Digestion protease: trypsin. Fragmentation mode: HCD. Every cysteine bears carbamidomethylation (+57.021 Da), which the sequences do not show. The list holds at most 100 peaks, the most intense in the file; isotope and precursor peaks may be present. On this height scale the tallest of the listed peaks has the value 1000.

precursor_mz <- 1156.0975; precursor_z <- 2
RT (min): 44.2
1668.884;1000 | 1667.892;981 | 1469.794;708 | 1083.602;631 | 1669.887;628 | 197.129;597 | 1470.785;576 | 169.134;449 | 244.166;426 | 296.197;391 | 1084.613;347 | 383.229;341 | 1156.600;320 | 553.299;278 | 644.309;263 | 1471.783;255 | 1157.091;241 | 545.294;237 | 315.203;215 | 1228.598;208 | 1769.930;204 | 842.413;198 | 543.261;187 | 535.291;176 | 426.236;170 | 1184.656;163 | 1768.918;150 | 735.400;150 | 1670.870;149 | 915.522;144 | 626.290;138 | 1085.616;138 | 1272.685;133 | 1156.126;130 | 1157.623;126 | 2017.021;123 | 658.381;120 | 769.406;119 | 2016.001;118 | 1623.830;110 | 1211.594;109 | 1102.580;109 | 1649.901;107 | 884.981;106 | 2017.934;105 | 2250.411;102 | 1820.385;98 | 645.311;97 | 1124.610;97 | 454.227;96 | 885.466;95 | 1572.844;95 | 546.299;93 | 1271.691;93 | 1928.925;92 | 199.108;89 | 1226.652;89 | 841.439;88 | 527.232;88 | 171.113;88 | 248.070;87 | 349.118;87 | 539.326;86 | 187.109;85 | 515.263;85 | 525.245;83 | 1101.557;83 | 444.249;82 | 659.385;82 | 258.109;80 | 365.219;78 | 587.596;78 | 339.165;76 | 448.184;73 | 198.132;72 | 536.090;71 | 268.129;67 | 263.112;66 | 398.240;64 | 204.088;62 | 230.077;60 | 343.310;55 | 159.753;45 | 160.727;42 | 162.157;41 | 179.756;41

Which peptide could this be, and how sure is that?
PVVSCTPTPTSTPASGIITEAPK
Conf.: 0.99

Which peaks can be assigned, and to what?
244.17 (y2), 315.20 (y3), 444.25 (y4), 545.29 (y5), 658.38 (y6), 915.52 (y9), 1083.60 (y11), 1184.66 (y12), 1271.69 (y13), 1469.79 (y15), 735.40 (y15++), 1667.89 (y17), 1768.92 (y18), 884.98 (y18++), 2016.00 (y20), 197.13 (b2), 296.20 (b3), 383.23 (b4), 543.26 (b5), 644.31 (b6), 842.41 (b8), 1228.60 (b12), 426.24 (y4-H2O), 1649.90 (y17-H2O), 365.22 (b4-H2O), 525.25 (b5-H2O), 626.29 (b6-H2O), 169.13 (a2), 515.26 (a5), 171.11 (internal GI), 187.11 (internal VS), 199.11 (internal TP), 248.07 (internal SC), 349.12 (internal SCT), 448.18 (internal VSCT), 198.13 (b2 M+1), 546.30 (y5 M+1), 645.31 (b6 M+1), 659.39 (y6 M+1), 1084.61 (y11 M+1), 1085.62 (y11 M+2), 1272.69 (y13 M+1), 1668.88 (y17 M+1), 1669.89 (y17 M+2), 1769.93 (y18 M+1), 2017.02 (y20 M+1)

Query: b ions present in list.
b2, b3, b4, b5, b6, b8 and b12.

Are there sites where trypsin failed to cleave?
No missed sites.

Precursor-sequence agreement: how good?
Calculation gives m/z 1156.0961, hence an error of +1.2 ppm.